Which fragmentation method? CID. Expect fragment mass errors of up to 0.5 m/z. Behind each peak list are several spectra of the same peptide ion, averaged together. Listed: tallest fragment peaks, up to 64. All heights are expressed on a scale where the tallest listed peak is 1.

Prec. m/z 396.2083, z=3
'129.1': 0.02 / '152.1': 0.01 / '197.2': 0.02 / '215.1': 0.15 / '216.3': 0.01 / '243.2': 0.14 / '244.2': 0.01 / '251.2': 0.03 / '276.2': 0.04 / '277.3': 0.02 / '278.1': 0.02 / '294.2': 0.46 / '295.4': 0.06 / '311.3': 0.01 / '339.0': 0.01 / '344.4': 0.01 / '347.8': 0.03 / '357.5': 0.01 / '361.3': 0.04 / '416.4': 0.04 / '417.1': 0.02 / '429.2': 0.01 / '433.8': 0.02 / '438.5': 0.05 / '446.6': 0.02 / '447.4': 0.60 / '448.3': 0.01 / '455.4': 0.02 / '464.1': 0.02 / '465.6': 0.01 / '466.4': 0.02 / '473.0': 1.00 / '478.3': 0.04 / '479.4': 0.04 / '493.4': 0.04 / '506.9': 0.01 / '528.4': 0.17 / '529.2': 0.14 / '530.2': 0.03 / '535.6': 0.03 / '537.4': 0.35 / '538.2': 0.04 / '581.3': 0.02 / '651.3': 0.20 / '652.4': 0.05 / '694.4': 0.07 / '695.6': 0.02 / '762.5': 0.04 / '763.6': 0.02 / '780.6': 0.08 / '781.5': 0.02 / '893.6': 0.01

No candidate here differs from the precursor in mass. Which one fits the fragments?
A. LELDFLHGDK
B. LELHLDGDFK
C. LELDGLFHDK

B, LELHLDGDFK. The matched b and y ions number 4 for A, 13 for B and 5 for C.

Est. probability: 99%
Fragment annotation: y1-H2O = 129.1, a2 = 215.1, b2 = 243.2, y2-H2O = 276.2, y2 = 294.2, y6++ = 347.8, b6++ = 361.3, y7++ = 416.4, b8++ = 447.4, y8++ = 473.0, b4 = 493.4, y9-H2O++ = 528.4, y9++ = 537.4, y5 = 581.3, y6 = 694.4, y6 M+1 = 695.6